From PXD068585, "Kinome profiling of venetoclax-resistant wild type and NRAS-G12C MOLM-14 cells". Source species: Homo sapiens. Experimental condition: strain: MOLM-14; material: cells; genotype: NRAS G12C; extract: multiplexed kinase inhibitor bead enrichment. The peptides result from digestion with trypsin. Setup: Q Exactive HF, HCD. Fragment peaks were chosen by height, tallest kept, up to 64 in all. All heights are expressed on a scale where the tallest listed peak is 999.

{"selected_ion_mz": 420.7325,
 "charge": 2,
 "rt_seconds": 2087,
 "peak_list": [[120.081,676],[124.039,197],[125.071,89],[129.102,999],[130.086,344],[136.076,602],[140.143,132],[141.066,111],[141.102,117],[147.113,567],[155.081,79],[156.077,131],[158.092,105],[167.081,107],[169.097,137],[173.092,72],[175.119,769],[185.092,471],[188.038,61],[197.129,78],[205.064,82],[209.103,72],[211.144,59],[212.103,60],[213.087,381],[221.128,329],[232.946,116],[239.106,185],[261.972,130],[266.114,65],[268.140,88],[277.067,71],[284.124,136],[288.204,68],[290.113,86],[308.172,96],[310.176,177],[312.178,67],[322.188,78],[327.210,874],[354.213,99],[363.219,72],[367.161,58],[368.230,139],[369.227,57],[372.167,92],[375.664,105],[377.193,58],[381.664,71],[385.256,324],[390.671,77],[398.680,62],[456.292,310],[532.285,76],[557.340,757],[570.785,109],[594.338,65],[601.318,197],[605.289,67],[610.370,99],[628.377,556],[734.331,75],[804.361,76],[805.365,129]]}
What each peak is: y1-NH3 (158.092); y1 (175.119); a2 (185.092); b2 (213.087); b3-H2O (266.114); b3 (284.124); y2 (288.204); y7-H2O²⁺ (354.213); y7²⁺ (363.219); b4-H2O (367.161); y3-NH3 (368.230); y3 (385.256); y4 (456.292); y5 (557.340); y6-H2O (610.370); y6 (628.377)
Best hit: DPATAPLR
Estimated confidence: 0.99
Monoisotopic mass: 839.4501 Da | Error: +0.4 ppm | Intensity explained: 34% | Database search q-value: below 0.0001 | Protein match: Dual specificity tyrosine-phosphorylation-regulated kinase 1A (DYRK1A, Q13627) | Protein positions: 87-94 | Protein's organism: Homo sapiens | Order not fixed by the main ion series: none